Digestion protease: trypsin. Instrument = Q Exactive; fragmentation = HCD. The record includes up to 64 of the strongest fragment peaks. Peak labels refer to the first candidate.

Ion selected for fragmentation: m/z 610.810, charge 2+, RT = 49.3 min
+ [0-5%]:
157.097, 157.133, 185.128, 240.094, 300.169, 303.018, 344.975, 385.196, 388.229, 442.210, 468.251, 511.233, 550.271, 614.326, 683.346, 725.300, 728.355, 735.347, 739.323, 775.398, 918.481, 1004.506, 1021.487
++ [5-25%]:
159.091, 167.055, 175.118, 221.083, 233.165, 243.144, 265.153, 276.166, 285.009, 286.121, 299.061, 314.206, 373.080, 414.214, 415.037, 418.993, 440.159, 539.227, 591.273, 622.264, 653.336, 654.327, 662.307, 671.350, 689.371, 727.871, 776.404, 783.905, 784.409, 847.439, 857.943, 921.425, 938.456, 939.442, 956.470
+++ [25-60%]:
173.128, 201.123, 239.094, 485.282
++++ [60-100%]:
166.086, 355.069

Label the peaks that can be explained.
166.086 → y1 +F
265.153 → y2 +V
550.271 → y5 +PMG
201.123 → b2 +TV
314.206 → b3 +I
614.326 → b5 +WN
671.350 → b6 +G
956.470 → b9 +PMG
653.336 → b6-H2O
654.327 → b6-NH3
938.456 → b9-H2O
939.442 → b9-NH3
173.128 → a2
286.121 → internal GPM
414.214 → internal IWN
159.091 → W immonium

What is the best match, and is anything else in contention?
TVIWNGPMGVF - 99%

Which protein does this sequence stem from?
Phosphoglycerate kinase, chloroplastic (Q42961, Nicotiana tabacum), residues 391 to 401 (shared; other genes: 6).